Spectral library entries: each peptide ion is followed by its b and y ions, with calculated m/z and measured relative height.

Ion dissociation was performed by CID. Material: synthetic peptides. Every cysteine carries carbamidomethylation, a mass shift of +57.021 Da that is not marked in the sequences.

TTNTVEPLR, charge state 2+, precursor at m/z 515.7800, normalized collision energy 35
175.12	13	y1
203.10	19	b2
257.65	2	y4²⁺
288.20	4	y2
317.15	6	b3
357.71	2	y6²⁺
385.26	100	y3
414.73	32	y7²⁺
418.19	27	b4
465.26	3	y8²⁺
613.37	63	y5
646.30	14	b6
714.41	31	y6
828.46	66	y7
856.44	3	b8

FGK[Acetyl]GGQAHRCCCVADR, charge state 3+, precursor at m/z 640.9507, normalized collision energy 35
205.10	1	b2
375.20	20	b3
491.25	3	b9²⁺
548.73	15	y8²⁺
571.27	2	b10²⁺
617.30	15	b6
620.28	3	y5
652.77	10	y10²⁺
688.34	1	b7
716.80	4	y11²⁺
745.31	18	y12²⁺
773.82	100	y13²⁺
780.31	3	y6
816.35	2	b14²⁺
825.40	4	b8
858.88	18	y14²⁺
873.87	28	b15²⁺
887.39	23	y15²⁺
940.34	3	y7

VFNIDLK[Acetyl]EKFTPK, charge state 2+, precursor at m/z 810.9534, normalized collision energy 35
244.17	19	y2
247.14	4	b2
345.21	23	y3
361.19	25	b3
375.21	2	y6²⁺
460.27	1	y7²⁺
474.27	18	b4
492.28	12	y4
501.27	1	b8²⁺
516.81	6	y8²⁺
565.32	5	b9²⁺
574.32	7	y9²⁺
589.30	16	b5
620.38	38	y5
630.86	15	y10²⁺
638.85	2	b10²⁺
687.89	80	y11²⁺
689.37	8	b11²⁺
702.38	12	b6
737.90	3	b12²⁺
749.42	29	y6
761.42	30	y12²⁺
872.49	17	b7
919.52	43	y7
1001.53	28	b8
1032.61	61	y8
1129.63	21	b9
1147.64	100	y9
1260.72	23	y10
1276.69	38	b10
1374.76	18	y11
1377.74	96	b11
1474.79	1	b12

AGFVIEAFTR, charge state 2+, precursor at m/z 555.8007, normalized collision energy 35
175.12	3	y1
276.17	44	y2
375.20	43	b4
418.24	3	y7²⁺
423.24	34	y3
488.29	43	b5
491.77	25	y8²⁺
494.27	35	y4
520.28	2	y9²⁺
617.33	24	b6
623.31	77	y5
688.37	22	b7
736.40	100	y6
835.47	39	y7
936.48	5	b9

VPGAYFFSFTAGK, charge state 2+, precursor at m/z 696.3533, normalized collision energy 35
275.17	2	y3
325.19	2	b4
376.22	3	y4
488.25	4	b5
523.29	4	y5
610.32	7	y6
635.32	4	b6
646.82	100	y12²⁺
757.39	10	y7
782.39	2	b7
869.42	1	b8
904.46	17	y8
1016.49	2	b9
1067.52	18	y9
1117.54	1	b10
1138.56	3	y10
1188.57	3	b11
1195.58	13	y11
1245.59	2	b12
1292.63	2	y12

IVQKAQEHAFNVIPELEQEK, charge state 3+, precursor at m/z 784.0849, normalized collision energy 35
341.22	2	b3
404.21	2	y3
436.72	4	y7²⁺
467.76	4	b8²⁺
469.31	2	b4
493.26	1	y8²⁺
503.28	5	b9²⁺
533.26	1	y4
540.35	1	b5
576.81	10	b10²⁺
633.83	22	b11²⁺
646.34	5	y5
668.41	3	b6
683.37	29	b12²⁺
708.87	2	y12²⁺
739.91	82	b13²⁺
775.38	6	y6
797.45	2	b7
841.92	1	y14²⁺
852.96	4	b15²⁺
872.44	100	y7
909.50	2	b16²⁺
934.51	2	b8
941.47	9	y16²⁺
974.02	3	b17²⁺
985.52	24	y8
1005.55	9	b9
1038.05	1	b18²⁺
1069.55	6	y18²⁺
1084.59	6	y9
1102.57	3	b19²⁺
1198.63	8	y10
1266.66	2	b11
1345.70	5	y11
1365.73	1	b12
1478.81	2	b13

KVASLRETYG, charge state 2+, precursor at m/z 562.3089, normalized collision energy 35
228.17	5	b2
239.10	5	y2
299.21	3	b3
340.15	1	y3
386.24	1	b4
443.26	10	b8²⁺
448.73	2	y8²⁺
469.19	3	y4
498.26	3	y9²⁺
499.32	4	b5
524.79	50	b9²⁺
625.29	8	y5
655.42	2	b6
738.38	7	y6
784.47	4	b7
825.41	23	y7
885.52	5	b8
896.45	100	y8
995.52	53	y9

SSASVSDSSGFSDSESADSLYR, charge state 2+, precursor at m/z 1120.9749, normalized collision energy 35
333.14	3	b4
338.18	7	y2
432.21	7	b5
451.27	8	y3
519.24	3	b6
538.30	30	y4
615.27	3	y11²⁺
634.27	12	b7
653.33	37	y5
721.30	5	b8
724.36	20	y6
808.33	7	b9
811.39	96	y7
861.86	4	y16²⁺
865.35	7	b10
905.37	11	y17²⁺
940.44	17	y8
954.91	17	y18²⁺
998.42	28	y19²⁺
1012.42	20	b11
1027.47	53	y9
1033.94	26	y20²⁺
1077.46	3	y21²⁺
1099.45	12	b12
1142.50	39	y10
1214.48	28	b13
1229.53	100	y11
1301.51	5	b14
1376.60	33	y12
1430.56	22	b15
1433.62	68	y13
1517.59	7	b16
1520.65	37	y14
1588.62	13	b17
1607.68	39	y15
1703.65	16	b18
1722.71	18	y16
1809.74	75	y17
1903.77	12	b20
1908.81	4	y18
1995.84	1	y19